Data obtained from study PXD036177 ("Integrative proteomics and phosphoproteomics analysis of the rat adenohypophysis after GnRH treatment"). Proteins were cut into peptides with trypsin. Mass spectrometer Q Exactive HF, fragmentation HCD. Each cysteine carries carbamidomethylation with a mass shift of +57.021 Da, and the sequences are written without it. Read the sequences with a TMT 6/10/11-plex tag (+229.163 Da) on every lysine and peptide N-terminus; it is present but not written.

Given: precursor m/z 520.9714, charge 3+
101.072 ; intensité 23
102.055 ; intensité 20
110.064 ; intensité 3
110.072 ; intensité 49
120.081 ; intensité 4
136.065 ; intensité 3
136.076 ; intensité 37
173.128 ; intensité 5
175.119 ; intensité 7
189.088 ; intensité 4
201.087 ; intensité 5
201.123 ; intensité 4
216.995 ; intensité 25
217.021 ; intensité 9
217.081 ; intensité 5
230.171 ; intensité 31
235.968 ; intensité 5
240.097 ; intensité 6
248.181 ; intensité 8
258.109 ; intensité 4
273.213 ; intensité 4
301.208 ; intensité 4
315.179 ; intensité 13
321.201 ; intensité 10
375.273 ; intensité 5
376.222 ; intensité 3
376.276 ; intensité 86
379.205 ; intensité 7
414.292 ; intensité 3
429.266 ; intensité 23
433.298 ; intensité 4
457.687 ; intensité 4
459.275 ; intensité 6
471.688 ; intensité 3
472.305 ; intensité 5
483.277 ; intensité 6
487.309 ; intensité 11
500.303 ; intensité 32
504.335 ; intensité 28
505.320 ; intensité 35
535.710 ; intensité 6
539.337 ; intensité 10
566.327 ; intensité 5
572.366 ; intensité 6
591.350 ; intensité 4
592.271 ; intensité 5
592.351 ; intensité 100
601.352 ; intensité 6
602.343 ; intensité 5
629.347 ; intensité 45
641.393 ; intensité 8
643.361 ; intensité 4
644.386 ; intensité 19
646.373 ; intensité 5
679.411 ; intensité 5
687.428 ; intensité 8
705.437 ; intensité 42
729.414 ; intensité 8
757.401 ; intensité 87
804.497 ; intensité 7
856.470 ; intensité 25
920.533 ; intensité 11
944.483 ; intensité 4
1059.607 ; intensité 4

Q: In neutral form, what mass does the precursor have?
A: 1559.892 Da, from (m/z − 1.00728) × 3.

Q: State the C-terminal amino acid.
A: Lysine, K.

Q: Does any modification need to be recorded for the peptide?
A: No reportable modification.

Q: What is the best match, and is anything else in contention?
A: AQAEQVLSEK 0.99

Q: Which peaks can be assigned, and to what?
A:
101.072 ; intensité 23 immonium Q
102.055 ; intensité 20 immonium E
110.064 ; intensité 3 n/a
110.072 ; intensité 49 n/a
120.081 ; intensité 4 n/a
136.065 ; intensité 3 n/a
136.076 ; intensité 37 n/a
173.128 ; intensité 5 internal-LS-CO
175.119 ; intensité 7 n/a
189.088 ; intensité 4 internal-SE-CO
201.087 ; intensité 5 internal-AE
201.123 ; intensité 4 internal-LS
216.995 ; intensité 25 n/a
217.021 ; intensité 9 n/a
217.081 ; intensité 5 internal-SE
230.171 ; intensité 31 tag ion
235.968 ; intensité 5 n/a
240.097 ; intensité 6 internal-EQ-H2O
248.181 ; intensité 8 n/a
258.109 ; intensité 4 internal-EQ
273.213 ; intensité 4 a_1
301.208 ; intensité 4 b_1
315.179 ; intensité 13 n/a
321.201 ; intensité 10 n/a
375.273 ; intensité 5 n/a
376.222 ; intensité 3 n/a
376.276 ; intensité 86 y_1
379.205 ; intensité 7 n/a
414.292 ; intensité 3 n/a
429.266 ; intensité 23 b_2
433.298 ; intensité 4 n/a
457.687 ; intensité 4 n/a
459.275 ; intensité 6 n/a
471.688 ; intensité 3 n/a
472.305 ; intensité 5 a_3
483.277 ; intensité 6 b_3-NH3
487.309 ; intensité 11 y_2-H2O
500.303 ; intensité 32 b_3
504.335 ; intensité 28 n/a
505.320 ; intensité 35 y_2
535.710 ; intensité 6 n/a
539.337 ; intensité 10 n/a
566.327 ; intensité 5 n/a
572.366 ; intensité 6 n/a
591.350 ; intensité 4 n/a
592.271 ; intensité 5 n/a
592.351 ; intensité 100 y_3
601.352 ; intensité 6 a_4
602.343 ; intensité 5 n/a
629.347 ; intensité 45 b_4
641.393 ; intensité 8 n/a
643.361 ; intensité 4 n/a
644.386 ; intensité 19 n/a
646.373 ; intensité 5 n/a
679.411 ; intensité 5 n/a
687.428 ; intensité 8 y_4-H2O
705.437 ; intensité 42 y_4
729.414 ; intensité 8 a_5
757.401 ; intensité 87 b_5
804.497 ; intensité 7 y_5
856.470 ; intensité 25 b_6
920.533 ; intensité 11 n/a
944.483 ; intensité 4 n/a
1059.607 ; intensité 4 n/a

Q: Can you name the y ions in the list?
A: y1, y2, y3, y4 and y5.

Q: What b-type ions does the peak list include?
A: b1, b2, b3, b4, b5 and b6.

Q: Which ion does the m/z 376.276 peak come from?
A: The annotation at m/z 376.276 is y_1, which stands for the last residue (K), charge 1+.